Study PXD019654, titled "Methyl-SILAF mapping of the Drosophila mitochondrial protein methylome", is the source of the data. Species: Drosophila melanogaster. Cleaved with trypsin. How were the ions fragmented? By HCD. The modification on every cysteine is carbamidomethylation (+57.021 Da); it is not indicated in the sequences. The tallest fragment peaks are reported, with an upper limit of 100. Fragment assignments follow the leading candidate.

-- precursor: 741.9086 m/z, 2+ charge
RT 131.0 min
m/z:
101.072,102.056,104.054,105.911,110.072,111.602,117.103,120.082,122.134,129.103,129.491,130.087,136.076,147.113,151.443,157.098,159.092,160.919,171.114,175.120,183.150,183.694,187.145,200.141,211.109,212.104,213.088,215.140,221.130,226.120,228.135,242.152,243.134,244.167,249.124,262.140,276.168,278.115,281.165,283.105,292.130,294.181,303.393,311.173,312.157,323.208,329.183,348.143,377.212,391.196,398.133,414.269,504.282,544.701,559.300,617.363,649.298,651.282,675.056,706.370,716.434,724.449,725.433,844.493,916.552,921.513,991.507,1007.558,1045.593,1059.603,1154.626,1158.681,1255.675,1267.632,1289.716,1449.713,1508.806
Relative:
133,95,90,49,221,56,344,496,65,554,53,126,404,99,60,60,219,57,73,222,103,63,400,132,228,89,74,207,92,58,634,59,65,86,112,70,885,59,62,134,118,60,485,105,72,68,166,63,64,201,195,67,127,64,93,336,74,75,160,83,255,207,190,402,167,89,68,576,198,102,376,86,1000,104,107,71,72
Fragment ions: 175.12 is y1 +R | 276.17 is y2 +T | 391.20 is y3 +D | 504.28 is y4 +I | 617.36 is y5 +L | 716.43 is y6 +V | 844.49 is y7 +Q | 1007.56 is y8 +Y | 1154.63 is y9 +F | 1255.68 is y10 +T | 228.14 is b2 +VQ | 329.18 is b3 +T | 211.11 is b2-17 | 311.17 is b3-18 | 312.16 is b3-17 | 200.14 is a2 | 221.13 is int(TF-28) | 249.12 is int(TF) | 292.13 is int(YQ) | 101.07 is imm. Q | 120.08 is imm. F | 136.08 is imm. Y
Leading candidate: VQTFYQVLIDTR
Confidence in the match: 99%
Chemical formula: C68H107N17O20
Calculated monoisotopic mass: 1481.7878 Da
Share of listed intensity explained: 51%
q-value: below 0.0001
Organism: Drosophila melanogaster
Precursor neutral mass: 1481.803 Da
Residues the ladder does not order: V1-Q2